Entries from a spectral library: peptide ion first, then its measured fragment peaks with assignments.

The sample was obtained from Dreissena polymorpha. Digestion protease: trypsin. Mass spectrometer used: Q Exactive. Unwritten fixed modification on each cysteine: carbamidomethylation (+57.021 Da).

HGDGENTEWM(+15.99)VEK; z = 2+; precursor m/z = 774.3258
110.071 100 immonium H
129.102 46 y1-H2O
130.065 25
130.086 22 y1-NH3
136.076 6
138.066 4
147.113 31 y1
159.077 5
159.091 27 immonium W
167.093 7 a2
175.119 5
178.060 5
195.087 43 b2
240.134 6
248.161 5
258.145 36 y2-H2O
276.154 9 y2
292.103 8 b3-H2O
310.113 8 b3
375.221 19 y3
496.177 8 b5
513.696 5 b9^2+
522.253 5 y4
644.333 9 y5-CH4SO
708.327 5 y5
711.264 6 b7
733.320 6
742.323 46 prec-CH4SO^2+
840.306 41 b8
980.364 5
989.470 6
1026.375 21 b9
1027.395 6
1109.433 8
1173.421 7 b10
1174.509 6
1208.489 5 b11-CH4SO
1346.577 16 y12-CH4SO
1410.584 8 y12
Probability: 0.99

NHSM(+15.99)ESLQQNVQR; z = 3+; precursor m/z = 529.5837
110.072 38 immonium H
127.087 10
129.102 98
130.086 7
136.076 21
147.113 17
173.128 8
175.119 73 y1
184.072 38
186.124 10
195.040 17
201.097 8
212.066 32
214.023 26
229.093 71
235.081 21 b2-NH3
239.113 18
240.097 7
252.109 51 b2
255.145 24
266.114 11
269.125 8
272.171 20
283.139 7
286.149 20 y2-NH3
294.112 7
303.178 41 y2
310.625 22
311.136 17
328.160 26
328.627 8
329.125 8
339.140 18 b3
342.623 24 b6-H2O^2+
351.629 22 b6^2+
377.701 10
402.245 41 y3
440.261 69
453.209 7
468.162 8 b4-H2O
486.176 28 b4
499.270 9
501.280 17
516.289 65 y4
570.293 10
600.292 65
615.217 36 b5
627.323 36 y5-NH3
644.348 100 y5
667.215 7
684.239 44 b6-H2O
702.251 37 b6
711.323 9
729.334 87
738.352 22
755.379 55 y6-NH3
772.404 51 y6
774.439 7
783.390 10
797.327 23 b7-H2O
818.432 7
828.404 30
953.426 17
954.417 7
Probability: 0.99

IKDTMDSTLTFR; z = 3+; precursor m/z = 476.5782
101.071 15
104.053 19 immonium M
110.072 37
120.081 31 immonium F
127.086 17
129.066 5
129.102 100
130.086 21
132.081 11
136.076 28
147.113 22
157.096 4
158.093 10 y1-NH3
159.092 5
173.128 12
175.119 52 y1
187.144 12
189.086 9
196.145 9
197.129 15
199.180 14
201.123 4
204.133 12
212.851 18
215.139 9
217.081 10
221.128 12
224.139 9
235.118 5
242.186 5 b2
251.102 10
301.130 9
305.181 14
322.186 17 y2
351.206 4
355.160 5
387.200 4
406.207 4 y3-NH3
409.725 4
418.266 9
422.238 4
423.235 69 y3
439.711 9
451.263 5
497.248 4
507.807 13
509.271 16
525.249 10
536.318 47 y4
562.831 5
563.322 18
571.836 40
591.242 5
622.352 5
637.369 16 y5
648.873 18
657.382 5
688.376 13
709.295 4
724.402 10 y6
839.431 5 y7
879.401 4
884.484 5
885.497 10
Probability: 0.98

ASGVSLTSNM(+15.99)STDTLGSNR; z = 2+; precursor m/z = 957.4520
138.055 93
154.239 16
175.119 31 y1
198.087 36 b3-H2O
204.086 60
213.352 65
213.377 29
230.097 17
244.129 19 internal-SGV
287.171 90 a4
315.166 24 b4
376.191 19 y3
380.193 23
433.214 96 y4
546.302 20 y5
647.352 85 y6
762.366 25 y7
863.421 32 y8
893.463 20
950.449 62 y9
1147.534 21 y11-CH4SO
1211.515 24 y11
1234.560 100 y12-CH4SO
1235.578 57
1236.557 19
1298.570 57 y12
1299.573 65 y12 13C
1335.611 93 y13-CH4SO
1399.597 92 y13
1400.630 23
1448.712 28
1518.735 22
1535.722 58 y15-CH4SO
1536.747 29
Probability: 0.99